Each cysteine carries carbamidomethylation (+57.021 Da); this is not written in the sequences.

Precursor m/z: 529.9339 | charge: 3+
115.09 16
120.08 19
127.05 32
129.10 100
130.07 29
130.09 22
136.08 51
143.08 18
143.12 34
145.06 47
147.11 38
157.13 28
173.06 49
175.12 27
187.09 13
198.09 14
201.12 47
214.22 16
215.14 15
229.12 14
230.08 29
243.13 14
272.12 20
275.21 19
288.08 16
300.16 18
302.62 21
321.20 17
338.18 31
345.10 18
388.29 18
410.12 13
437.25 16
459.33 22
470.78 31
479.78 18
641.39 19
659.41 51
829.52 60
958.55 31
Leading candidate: DGDNDLEGIEAAIKK, 0.99
Mods: none | Chemical formula: C66H110N18O27 | Monoisotopic mass: 1586.7788 Da | Mass error: +0.7 ppm | Intensity explained: 67% | Cleavages seen: 9 of 14 | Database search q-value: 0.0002 | Protein match: Transketolase (ASPBRDRAFT_194499, A0A1L9UPI5) | Position in protein: 220-234 | Species: Aspergillus brasiliensis | Neutral mass: 1586.780 Da | Stretches of unproven order: D1-G2, N4-L6, G8-I9, E10-A11
Fragment annotation: int. AA-28 115.09, y1-18 129.10, y1-17 130.09, int. AA 143.08, a2 145.06, y1 147.11, b2 173.06, int. DL-28 201.12, int. DL 229.12, int. DN 230.08, int. EAA 272.12, y2 275.21, b3 288.08, int. LEG 300.16, y6-18^2 321.20, int. DND 345.10, y3 388.29, y4 459.33, y9-18^2 470.78, y9^2 479.78, y6-18 641.39, y6 659.41, y8 829.52, y9 958.55

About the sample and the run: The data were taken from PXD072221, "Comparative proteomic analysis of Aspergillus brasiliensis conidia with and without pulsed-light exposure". Biological source: Aspergillus brasiliensis CBS 101740. Proteins briefly migrated in SDS-PAGE, excised as a single band, cysteines alkylated, trypsin digested; label-free LC-MS/MS on a Q Exactive HF. Recorded for this sample: strain: CBS 101740; material: conidia; treatment: untreated control; dose: 0 J/cm2. Protease: trypsin. Run on Q Exactive HF.